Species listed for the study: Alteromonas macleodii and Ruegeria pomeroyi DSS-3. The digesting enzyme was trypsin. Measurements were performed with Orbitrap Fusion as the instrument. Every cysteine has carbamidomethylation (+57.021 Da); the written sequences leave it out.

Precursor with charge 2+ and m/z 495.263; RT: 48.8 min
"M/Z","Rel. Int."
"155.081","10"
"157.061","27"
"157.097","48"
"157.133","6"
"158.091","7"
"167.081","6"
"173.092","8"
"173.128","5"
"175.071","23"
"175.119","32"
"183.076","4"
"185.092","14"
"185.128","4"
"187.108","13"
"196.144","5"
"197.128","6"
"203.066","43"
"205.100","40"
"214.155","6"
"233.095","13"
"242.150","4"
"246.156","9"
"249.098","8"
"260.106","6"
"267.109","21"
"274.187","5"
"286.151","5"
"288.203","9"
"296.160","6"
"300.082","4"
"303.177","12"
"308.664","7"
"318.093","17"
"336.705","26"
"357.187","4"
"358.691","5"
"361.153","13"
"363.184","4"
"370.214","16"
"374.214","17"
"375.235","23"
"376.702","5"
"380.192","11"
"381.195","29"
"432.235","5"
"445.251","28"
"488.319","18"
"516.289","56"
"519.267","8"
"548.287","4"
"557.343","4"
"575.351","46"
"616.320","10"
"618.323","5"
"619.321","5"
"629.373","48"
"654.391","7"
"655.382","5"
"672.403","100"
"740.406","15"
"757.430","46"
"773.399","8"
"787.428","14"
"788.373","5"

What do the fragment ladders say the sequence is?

The precursor has m/z 495.263 and charge 2+, which gives a neutral mass of 988.511 Da.

y ions in order from the C-terminus, measured from water plus a proton (19.018):
y1 175.119: +156.101 = R
y2 246.156: +71.037 = A
y3 303.177: +57.021 = G
y4 374.214: +71.037 = A
y5 445.251: +71.037 = A
y6 516.289: +71.038 = A
y7 629.373: +113.084 = L/I
y8 757.430: +128.057 = Q
Last y -> MH+ (whole peptide): 232.09 = a gap consistent with M + T

Reading the b ions from the N-terminus, with a proton (1.007) as the start:
b2 233.095: +232.088 = a gap consistent with M + T
b3 361.153: +128.058 = Q

That gives {232.088}QLAAAGAR; these steps do not settle the rest. I and L are not distinguished.

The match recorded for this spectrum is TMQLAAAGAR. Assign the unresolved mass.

Gap 232.088 -> TM (232.088)
Peptide mass: 988.512 Da (calculated).

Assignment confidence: high
Fragment annotation: 158.091 -> y1-NH3; 175.119 -> y1; 205.100 -> a2; 233.095 -> b2; 246.156 -> y2; 286.151 -> y3-NH3; 303.177 -> y3; 357.187 -> y4-NH3; 361.153 -> b3; 374.214 -> y4; 445.251 -> y5; 516.289 -> y6; 629.373 -> y7; 740.406 -> y8-NH3; 757.430 -> y8
Probable second peptide in the scan: SDDPSLTVR (2+, m/z 495.25): 203.066 -> b2; 274.187 -> y2; 318.093 -> b3; 375.235 -> y3; 488.319 -> y4; 575.351 -> y5; 672.403 -> y6; 787.428 -> y7